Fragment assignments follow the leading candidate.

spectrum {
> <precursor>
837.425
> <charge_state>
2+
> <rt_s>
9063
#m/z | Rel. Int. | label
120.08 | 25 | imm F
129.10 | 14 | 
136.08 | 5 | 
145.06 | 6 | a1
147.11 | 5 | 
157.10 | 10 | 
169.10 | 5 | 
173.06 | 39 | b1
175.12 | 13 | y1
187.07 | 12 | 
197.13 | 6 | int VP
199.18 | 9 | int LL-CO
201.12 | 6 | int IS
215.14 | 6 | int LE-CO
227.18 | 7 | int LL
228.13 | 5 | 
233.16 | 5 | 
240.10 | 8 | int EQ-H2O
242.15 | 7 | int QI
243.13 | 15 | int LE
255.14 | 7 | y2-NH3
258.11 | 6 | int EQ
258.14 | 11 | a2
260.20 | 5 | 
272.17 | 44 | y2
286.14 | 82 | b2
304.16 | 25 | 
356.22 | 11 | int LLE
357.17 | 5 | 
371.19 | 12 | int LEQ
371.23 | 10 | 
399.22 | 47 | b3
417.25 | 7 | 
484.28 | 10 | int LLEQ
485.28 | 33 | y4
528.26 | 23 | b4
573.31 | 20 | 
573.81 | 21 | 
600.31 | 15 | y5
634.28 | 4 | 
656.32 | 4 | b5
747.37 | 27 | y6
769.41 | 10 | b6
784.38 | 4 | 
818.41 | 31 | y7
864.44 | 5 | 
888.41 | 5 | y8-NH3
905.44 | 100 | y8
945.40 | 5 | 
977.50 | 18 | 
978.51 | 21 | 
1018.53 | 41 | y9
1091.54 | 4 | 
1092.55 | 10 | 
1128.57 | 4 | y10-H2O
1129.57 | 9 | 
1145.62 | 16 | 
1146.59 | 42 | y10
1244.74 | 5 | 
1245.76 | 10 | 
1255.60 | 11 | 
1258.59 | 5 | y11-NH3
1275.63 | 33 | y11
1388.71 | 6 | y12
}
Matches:
1. (+43.01)-ELLEQISAFDNVPR | firm, 99%
Modified residues: carbamylation on the N-terminus; Calculated mass: 1672.8420 Da; Explained intensity: 73%; Cleavages seen: 12 of 13; Source protein: Cell growth-regulating nucleolar protein (LYAR, Q9NX58); Residues: 96-109; Measured neutral mass: 1672.835 Da; Residues the ladder does not order: N11-V12

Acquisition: Taxon: Homo sapiens. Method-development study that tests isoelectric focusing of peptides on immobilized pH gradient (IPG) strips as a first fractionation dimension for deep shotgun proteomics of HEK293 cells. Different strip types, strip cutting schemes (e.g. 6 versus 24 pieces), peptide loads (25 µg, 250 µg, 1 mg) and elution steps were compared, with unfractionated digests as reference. Conditions of this sample: run type: fraction series; strain: HEK293; material: cells; dose: 1 mg peptide; fraction: 01. The digesting enzyme was trypsin. For these spectra the fragmentation method was HCD.